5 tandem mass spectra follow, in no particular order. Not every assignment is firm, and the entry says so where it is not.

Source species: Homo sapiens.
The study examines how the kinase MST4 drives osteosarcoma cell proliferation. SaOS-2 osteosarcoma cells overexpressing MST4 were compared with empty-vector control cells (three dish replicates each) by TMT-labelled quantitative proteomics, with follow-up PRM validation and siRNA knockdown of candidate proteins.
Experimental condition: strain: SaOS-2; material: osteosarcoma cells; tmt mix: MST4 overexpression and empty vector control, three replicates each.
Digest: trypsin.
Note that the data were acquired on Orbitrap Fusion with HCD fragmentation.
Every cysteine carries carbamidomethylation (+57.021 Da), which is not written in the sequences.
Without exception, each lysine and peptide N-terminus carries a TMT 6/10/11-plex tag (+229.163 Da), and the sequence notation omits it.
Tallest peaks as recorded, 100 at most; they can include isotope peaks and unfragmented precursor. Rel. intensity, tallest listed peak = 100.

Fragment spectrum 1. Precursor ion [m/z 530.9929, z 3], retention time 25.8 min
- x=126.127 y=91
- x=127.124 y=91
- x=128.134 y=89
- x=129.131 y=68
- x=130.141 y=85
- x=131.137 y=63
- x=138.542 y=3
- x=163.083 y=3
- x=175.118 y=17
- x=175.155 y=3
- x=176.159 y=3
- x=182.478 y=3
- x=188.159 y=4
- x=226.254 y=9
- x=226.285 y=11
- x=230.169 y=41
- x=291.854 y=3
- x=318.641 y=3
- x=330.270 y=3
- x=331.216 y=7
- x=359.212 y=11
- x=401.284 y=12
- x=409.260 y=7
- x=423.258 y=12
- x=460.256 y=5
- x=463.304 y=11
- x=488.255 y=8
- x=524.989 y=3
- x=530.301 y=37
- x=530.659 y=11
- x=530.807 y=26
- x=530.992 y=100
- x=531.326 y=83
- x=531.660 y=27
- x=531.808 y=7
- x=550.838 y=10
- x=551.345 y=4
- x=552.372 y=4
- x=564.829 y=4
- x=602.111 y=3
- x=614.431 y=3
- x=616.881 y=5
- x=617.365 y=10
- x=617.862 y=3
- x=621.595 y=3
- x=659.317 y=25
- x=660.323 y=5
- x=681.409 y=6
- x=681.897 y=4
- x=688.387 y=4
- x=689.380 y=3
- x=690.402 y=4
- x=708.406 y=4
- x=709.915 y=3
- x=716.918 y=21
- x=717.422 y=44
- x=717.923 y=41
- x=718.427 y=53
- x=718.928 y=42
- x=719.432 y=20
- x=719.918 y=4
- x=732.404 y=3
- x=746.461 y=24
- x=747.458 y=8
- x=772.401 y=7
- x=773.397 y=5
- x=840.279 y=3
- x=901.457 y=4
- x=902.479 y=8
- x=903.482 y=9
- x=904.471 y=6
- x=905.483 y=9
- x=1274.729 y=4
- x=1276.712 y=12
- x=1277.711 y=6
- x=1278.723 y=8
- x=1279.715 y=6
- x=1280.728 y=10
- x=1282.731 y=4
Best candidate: EEKPSVSK (confidence 40%)
Peaks accounted for: y_2 463.304, y_5 746.461, y_6++ 552.372, y_7++ 616.881, b_1 359.212, b_2 488.255, b_3++ 423.258, b_6++ 564.829, a_1 331.216, a_2 460.256, p-H2O+++ 524.989, p+++ 530.992, intact tag 230.169, tag reporter 126.127, tag reporter 127.124, tag reporter 128.134, tag reporter 129.131, tag reporter 130.141, tag reporter 131.137, p+++ 13C 531.326, p+++ 13C2 531.660, y_5 13C 747.458

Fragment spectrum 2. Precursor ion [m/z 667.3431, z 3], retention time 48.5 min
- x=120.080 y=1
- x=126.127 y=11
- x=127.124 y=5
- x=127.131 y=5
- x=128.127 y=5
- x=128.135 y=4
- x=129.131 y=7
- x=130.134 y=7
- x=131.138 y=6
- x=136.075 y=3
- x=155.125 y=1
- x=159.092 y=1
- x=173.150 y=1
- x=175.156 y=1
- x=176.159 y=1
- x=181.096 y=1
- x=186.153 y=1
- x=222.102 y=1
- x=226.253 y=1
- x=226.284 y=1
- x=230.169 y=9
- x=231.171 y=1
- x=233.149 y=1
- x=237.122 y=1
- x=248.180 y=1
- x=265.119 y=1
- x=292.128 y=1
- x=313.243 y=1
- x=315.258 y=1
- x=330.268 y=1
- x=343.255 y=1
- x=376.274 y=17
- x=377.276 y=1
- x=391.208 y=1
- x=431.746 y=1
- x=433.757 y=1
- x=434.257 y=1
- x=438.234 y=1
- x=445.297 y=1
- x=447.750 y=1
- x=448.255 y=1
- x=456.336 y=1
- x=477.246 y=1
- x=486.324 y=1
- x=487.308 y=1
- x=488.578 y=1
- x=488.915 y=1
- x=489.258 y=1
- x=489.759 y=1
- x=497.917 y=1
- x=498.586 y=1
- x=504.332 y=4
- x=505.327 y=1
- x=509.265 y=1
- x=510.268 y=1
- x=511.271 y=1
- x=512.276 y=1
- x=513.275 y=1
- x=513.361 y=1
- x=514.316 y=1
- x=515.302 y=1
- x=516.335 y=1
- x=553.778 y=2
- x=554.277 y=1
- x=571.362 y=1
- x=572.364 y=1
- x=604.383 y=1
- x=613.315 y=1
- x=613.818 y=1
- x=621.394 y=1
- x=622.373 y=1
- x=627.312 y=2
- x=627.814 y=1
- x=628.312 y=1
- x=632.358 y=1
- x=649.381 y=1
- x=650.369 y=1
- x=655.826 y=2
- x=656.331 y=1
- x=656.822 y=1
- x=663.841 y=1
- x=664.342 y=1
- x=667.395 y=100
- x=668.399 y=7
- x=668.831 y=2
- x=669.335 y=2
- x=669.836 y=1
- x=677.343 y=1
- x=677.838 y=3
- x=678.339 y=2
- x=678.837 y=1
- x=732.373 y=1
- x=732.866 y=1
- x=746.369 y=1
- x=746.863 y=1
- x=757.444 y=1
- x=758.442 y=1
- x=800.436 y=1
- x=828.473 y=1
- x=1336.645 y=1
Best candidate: none found

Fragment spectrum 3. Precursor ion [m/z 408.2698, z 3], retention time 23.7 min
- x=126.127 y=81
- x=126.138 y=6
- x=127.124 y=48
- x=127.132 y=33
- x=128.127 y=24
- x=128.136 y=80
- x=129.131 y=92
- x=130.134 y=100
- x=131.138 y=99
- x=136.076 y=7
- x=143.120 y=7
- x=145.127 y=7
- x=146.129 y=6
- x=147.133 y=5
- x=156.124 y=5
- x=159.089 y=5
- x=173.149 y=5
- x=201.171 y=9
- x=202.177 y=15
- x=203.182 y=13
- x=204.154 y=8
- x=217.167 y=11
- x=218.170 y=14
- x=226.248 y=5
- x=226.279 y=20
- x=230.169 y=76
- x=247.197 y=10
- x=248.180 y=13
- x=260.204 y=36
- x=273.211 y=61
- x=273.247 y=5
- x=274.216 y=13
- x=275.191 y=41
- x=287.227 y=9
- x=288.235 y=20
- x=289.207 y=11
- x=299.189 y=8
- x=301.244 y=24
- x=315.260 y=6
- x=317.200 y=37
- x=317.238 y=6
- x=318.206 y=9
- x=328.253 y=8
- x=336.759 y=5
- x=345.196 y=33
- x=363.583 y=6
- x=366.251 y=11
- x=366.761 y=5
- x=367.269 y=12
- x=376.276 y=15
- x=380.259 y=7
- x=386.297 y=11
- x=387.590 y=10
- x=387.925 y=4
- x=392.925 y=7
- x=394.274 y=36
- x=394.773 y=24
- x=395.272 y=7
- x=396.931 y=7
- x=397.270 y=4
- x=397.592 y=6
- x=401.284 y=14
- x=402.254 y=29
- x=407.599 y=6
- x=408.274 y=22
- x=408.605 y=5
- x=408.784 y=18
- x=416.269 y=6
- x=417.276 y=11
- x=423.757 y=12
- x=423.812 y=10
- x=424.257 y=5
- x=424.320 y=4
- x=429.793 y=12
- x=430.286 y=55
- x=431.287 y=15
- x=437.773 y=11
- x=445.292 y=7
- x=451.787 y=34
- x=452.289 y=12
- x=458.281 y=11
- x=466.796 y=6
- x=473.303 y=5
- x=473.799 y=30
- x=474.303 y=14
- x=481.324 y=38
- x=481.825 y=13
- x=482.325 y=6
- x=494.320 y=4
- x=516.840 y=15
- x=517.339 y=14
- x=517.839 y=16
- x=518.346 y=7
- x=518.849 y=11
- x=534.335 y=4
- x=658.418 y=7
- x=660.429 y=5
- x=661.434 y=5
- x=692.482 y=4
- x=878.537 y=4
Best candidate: no reliable match

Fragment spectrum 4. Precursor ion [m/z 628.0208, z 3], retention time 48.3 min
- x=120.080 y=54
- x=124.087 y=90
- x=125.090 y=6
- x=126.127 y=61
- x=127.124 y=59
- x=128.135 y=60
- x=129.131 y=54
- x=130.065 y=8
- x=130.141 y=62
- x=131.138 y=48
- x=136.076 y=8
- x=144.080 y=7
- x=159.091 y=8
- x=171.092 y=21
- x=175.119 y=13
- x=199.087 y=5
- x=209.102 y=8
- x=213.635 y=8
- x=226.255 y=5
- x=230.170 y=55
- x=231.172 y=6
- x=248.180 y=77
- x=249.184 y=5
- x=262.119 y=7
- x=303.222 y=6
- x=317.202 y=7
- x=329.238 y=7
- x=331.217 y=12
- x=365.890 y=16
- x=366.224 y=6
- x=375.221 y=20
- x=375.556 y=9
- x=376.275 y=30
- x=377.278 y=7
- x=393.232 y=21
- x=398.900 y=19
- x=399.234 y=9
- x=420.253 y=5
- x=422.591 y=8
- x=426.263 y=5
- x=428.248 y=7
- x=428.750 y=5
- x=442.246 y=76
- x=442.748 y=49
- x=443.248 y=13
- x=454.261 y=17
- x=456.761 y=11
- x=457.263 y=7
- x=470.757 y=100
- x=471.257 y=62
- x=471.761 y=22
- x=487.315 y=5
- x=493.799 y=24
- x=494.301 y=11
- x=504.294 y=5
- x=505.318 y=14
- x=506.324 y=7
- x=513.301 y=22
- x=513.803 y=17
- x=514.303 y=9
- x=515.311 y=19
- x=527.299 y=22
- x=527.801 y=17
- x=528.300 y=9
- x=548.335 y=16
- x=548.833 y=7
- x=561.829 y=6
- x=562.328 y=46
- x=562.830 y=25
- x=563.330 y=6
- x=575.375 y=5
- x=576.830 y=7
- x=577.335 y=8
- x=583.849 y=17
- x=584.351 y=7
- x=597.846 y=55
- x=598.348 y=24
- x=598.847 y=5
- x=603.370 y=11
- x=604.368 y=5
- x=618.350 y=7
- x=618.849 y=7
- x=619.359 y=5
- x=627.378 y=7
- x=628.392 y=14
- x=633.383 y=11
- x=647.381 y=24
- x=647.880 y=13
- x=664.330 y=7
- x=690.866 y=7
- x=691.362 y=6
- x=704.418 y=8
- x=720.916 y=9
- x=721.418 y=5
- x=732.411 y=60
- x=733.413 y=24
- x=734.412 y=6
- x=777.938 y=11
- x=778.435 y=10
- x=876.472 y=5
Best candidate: unidentified

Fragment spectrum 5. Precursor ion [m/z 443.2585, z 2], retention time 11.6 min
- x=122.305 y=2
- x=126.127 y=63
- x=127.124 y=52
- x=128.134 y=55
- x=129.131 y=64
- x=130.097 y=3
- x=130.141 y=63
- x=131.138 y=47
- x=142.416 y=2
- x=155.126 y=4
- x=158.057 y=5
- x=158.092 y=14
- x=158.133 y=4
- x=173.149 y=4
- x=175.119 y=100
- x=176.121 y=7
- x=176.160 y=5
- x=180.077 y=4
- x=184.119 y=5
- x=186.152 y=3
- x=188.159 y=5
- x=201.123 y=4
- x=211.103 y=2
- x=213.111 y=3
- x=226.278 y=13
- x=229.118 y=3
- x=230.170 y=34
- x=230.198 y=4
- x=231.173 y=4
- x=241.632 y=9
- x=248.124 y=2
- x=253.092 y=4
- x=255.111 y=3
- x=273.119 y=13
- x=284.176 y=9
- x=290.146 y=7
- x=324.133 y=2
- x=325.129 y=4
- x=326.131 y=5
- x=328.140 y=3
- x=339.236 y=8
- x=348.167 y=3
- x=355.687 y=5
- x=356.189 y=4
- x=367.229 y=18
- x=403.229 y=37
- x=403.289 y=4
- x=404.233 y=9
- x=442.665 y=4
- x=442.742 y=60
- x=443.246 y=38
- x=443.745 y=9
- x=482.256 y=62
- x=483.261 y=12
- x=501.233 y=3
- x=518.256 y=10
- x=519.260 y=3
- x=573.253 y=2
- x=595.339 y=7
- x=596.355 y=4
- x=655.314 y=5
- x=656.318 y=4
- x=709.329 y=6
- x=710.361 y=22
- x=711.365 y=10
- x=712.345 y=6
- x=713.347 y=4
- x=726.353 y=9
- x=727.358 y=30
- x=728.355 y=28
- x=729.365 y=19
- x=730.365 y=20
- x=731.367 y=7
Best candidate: unassigned